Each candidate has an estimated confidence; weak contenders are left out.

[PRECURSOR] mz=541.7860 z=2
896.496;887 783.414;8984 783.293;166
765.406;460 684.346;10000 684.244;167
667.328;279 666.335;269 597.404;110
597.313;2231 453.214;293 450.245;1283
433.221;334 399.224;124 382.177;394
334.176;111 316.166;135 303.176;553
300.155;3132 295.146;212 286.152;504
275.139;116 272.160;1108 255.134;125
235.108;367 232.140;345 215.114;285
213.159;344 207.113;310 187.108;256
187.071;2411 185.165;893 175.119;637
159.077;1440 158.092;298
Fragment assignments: 175.119 -> y1 +R | 232.140 -> y2 +G | 303.176 -> y3 +A | 450.245 -> y4 +F | 597.313 -> y5 +F | 684.346 -> y6 +S | 783.414 -> y7 +V | 896.496 -> y8 +I | 187.071 -> b2 +DA | 300.155 -> b3 +I | 399.224 -> b4 +V | 158.092 -> y1-NH3 | 215.114 -> y2-NH3 | 286.152 -> y3-NH3 | 433.221 -> y4-NH3 | 666.335 -> y6-H2O | 765.406 -> y7-H2O | 159.077 -> a2 | 272.160 -> a3 | 185.165 -> int IV-CO | 187.108 -> int VS | 207.113 -> int SF-CO | 213.159 -> int IV | 235.108 -> int SF | 295.146 -> int FF | 316.166 -> int VSF-H2O | 334.176 -> int VSF | 382.177 -> int SFF | 453.214 -> int SFFA
Proposed peptides:
1. DAIVSFFAGR, probability 99%
Mods: none
Mass error: +1.7 ppm
Share of listed intensity explained: 98%
Cleavages seen: 8 of 9
Protein match: ATP synthase subunit b (atpF, Q6MGM3)
Position in protein: 55-64
Observed mass: 1081.557 Da

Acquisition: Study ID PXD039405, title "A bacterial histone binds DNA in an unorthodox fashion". Conditions of this sample: organism: Bdellovibrio bacteriovorus; material: cells; extract: whole cell extract; method: Q Exactive, HCD, 120 min gradient. Peptides were produced with trypsin as the protease. Fragmented using HCD.